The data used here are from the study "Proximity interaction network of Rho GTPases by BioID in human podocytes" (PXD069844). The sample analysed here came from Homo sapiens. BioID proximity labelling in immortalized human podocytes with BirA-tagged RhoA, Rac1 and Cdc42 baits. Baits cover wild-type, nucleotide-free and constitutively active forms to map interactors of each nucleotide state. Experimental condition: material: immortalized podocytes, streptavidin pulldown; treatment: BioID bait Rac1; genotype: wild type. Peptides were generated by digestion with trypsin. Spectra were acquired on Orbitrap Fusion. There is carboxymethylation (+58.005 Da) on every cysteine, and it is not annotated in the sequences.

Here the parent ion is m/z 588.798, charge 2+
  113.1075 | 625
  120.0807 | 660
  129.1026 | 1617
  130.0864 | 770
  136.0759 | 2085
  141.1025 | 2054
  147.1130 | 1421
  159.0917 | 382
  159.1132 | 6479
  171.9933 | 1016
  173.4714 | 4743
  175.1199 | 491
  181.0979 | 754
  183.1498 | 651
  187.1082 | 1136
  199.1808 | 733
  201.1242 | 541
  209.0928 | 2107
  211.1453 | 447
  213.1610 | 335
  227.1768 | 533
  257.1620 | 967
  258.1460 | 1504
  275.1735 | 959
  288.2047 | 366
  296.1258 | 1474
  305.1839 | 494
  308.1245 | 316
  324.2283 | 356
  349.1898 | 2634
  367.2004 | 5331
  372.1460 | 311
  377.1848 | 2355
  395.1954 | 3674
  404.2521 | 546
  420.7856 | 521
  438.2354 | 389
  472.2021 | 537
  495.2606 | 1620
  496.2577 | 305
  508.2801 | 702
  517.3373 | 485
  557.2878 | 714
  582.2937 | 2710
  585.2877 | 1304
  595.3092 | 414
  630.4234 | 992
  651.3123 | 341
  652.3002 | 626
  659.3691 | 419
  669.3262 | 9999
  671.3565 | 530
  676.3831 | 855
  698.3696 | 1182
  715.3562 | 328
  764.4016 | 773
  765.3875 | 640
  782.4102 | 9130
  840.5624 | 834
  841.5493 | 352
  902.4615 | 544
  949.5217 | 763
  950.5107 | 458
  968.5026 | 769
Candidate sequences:
1. [Gln->pyro-Glu]-QPSVLSSGYQK (99%)
Modifications: cyclisation to pyroglutamate on the N-terminus
Chemical formula: C52H81N13O18
Calculated monoisotopic mass: 1175.5823 Da
Matched intensity: 69%
Bond coverage: 9 of 10
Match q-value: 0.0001
Protein match: Torsin-1A-interacting protein 1 (TOR1AIP1, Q5JTV8)
Location: 275-285
Species: Homo sapiens
Order taken from the database: Q1-P2
Ions assigned:
  129.1026 y1-18
  130.0864 y1-17
  136.0759 Imm-Y
  147.1130 y1
  159.1132 int(SV-28)
  181.0979 a2
  187.1082 int(SV)
  201.1242 int(LS)
  209.0928 b2
  213.1610 int(VL)
  257.1620 y2-18
  258.1460 y2-17
  275.1735 y2
  296.1258 b3
  308.1245 int(SGY)
  367.2004 a4
  377.1848 b4-18
  395.1954 b4
  438.2354 y3
  495.2606 y4
  508.2801 b5
  582.2937 y5
  595.3092 b6
  651.3123 y6-18
  652.3002 y6-17
  669.3262 y6
  764.4016 y7-18
  765.3875 y7-17
  782.4102 y7
  950.5107 y9-18
  968.5026 y9
Looks chimeric with: RGPCIIYNEDNGIIK (3+), giving b4 472.2021, b5 585.2877, b6 698.3696, y8 902.4615